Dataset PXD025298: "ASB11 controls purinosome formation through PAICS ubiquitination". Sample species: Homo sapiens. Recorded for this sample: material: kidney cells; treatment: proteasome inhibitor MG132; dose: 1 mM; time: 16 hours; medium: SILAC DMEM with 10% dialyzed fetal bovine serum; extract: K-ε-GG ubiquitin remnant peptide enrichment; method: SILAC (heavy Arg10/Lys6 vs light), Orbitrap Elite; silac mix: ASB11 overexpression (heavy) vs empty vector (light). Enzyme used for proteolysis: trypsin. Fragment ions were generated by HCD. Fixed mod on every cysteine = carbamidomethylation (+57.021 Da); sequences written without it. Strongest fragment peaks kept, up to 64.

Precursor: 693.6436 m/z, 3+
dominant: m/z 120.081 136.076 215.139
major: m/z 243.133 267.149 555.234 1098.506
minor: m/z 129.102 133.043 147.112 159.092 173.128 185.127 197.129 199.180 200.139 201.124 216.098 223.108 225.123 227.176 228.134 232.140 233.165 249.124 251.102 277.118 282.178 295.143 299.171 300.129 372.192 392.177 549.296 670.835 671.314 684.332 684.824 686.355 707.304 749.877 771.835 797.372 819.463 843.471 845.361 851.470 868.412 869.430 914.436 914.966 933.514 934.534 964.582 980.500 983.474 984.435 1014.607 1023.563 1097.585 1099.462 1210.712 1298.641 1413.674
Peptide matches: {"ELFFEDSIDDAK(gg)YCGR": "very strong"}
Formula: C90H131N23O32S
Precursor mass error: +1.9 ppm
Share of listed intensity explained: 53%
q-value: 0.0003
Protein match: CCR4-NOT transcription complex subunit 8 (CNOT8, Q9UFF9)
Location: 243-258
Protein's organism: Homo sapiens
Explained peaks: {"imm F": 120.081, "imm C(cam)": 133.043, "imm Y": 136.076, "internal-SI-CO": 173.128, "internal-SI": 201.124, "a2": 215.139, "b2-H2O": 225.123, "y2": 232.140, "b2": 243.133, "internal-FE-CO": 249.124, "internal-FF-CO": 267.149, "internal-FE": 277.118, "internal-FF": 295.143, "b3-H2O": 372.192, "y3": 392.177, "y4": 555.234, "y11^2+": 707.304, "y12^2+": 771.835, "y5": 797.372, "y13^2+": 845.361, "y6": 868.412, "y6 isotope": 869.430}